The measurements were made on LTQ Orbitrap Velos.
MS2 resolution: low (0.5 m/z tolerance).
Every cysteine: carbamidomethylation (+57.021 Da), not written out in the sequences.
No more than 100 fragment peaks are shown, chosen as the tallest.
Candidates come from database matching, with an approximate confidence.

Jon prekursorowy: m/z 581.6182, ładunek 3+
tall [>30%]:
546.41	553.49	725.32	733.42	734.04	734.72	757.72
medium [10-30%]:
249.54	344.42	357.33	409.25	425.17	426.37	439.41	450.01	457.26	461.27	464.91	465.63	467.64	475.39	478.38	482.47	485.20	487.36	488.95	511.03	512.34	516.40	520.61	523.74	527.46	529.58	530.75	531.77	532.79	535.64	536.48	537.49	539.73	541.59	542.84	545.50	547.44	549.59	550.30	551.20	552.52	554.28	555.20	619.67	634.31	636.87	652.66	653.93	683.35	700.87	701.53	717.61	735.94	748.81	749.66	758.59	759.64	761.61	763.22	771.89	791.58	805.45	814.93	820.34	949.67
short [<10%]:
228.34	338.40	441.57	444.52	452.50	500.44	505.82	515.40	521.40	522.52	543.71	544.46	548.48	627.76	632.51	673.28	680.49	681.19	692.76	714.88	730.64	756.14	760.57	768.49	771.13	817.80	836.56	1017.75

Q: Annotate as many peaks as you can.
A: 546.41 = y8-H2O++; 636.87 = y9++; 475.39 = y7++; 539.73 = b9++; 634.31 = b6; 836.56 = y13++; 680.49 = y10++

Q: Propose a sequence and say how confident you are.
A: ARGVSYCK[Acetyl]NLLS[Phospho]PR
Estimated confidence: 0.99

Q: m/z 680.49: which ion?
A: The peak at m/z 680.49 belongs to y10++, i.e. the last 10 residues (SYCKNLLSPR), charge 2+.

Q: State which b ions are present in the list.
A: b6 and b9.

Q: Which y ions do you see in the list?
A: y7, y9, y10 and y13.